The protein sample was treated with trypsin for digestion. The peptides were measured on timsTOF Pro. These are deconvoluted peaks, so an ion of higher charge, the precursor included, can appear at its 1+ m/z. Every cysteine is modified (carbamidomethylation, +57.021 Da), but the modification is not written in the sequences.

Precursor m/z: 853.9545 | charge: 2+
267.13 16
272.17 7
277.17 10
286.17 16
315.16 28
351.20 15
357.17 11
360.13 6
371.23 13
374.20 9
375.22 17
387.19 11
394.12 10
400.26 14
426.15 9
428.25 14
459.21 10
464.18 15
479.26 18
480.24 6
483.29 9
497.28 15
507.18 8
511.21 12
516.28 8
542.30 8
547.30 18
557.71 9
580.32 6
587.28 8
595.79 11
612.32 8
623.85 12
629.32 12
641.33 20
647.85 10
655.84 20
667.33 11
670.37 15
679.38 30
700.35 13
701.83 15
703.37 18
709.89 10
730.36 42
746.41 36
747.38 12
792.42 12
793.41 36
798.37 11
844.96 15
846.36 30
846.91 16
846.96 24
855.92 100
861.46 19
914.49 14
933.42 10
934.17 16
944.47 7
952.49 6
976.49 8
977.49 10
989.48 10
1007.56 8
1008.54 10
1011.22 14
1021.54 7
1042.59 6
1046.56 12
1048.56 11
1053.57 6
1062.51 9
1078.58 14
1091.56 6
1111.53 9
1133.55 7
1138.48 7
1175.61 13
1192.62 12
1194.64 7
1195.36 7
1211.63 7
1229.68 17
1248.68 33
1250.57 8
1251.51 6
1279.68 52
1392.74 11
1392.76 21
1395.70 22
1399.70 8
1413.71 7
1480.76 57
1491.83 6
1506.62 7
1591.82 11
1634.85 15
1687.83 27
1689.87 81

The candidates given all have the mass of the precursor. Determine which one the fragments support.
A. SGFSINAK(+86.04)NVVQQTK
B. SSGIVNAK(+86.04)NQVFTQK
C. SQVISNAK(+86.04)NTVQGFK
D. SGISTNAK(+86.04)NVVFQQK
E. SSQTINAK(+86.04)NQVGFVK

Pick C, SQVISNAK(+86.04)NTVQGFK. Tally of matched b and y ions: 0 for A, 3 for B, 16 for C, 1 for D and 1 for E.

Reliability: very likely, 90%
Annotation: 315.16 -> b3, 351.20 -> y3, 428.25 -> b4, 479.26 -> y4, 497.28 -> b5-H2O, 629.32 -> b6, 679.38 -> y6, 700.35 -> b7, 746.41 -> y13^2, 793.41 -> y7, 844.96 -> precursor-H2O^2, 914.49 -> b8, 1007.56 -> y8, 1078.58 -> y9, 1175.61 -> y10-NH3, 1192.62 -> y10, 1211.63 -> b11-NH3, 1279.68 -> y11, 1392.74 -> y12, 1395.70 -> b13-H2O, 1413.71 -> b13, 1491.83 -> y13